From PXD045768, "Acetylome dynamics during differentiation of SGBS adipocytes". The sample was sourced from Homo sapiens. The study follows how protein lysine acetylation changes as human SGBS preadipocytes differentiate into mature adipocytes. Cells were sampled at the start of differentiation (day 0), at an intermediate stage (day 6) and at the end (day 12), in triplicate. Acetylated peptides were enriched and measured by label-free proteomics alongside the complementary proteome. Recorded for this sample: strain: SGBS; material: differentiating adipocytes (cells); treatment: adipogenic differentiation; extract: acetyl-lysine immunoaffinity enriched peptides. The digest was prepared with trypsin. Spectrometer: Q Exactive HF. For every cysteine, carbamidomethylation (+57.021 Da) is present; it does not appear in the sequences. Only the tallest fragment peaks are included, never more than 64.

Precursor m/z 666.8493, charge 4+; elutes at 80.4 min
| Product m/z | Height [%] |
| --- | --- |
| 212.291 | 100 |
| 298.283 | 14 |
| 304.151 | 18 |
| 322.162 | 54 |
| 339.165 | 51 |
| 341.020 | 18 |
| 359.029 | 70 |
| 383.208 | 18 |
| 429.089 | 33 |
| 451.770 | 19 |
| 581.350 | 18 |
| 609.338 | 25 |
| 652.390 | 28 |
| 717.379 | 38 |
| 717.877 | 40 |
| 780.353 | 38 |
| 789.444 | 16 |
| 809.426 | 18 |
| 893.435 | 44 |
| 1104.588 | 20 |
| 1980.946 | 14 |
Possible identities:
* AVEHLDDLPGALSELSDLHAHK[+27.9949]LR (40%)
Fragment assignments: y7++ 451.770; y4 581.350; y10++ 609.338; y5 652.390; y12++ 717.379; y12++ M+1 717.877; b7 780.353; y6 789.444; y14++ 809.426; b8 893.435; y9 1104.588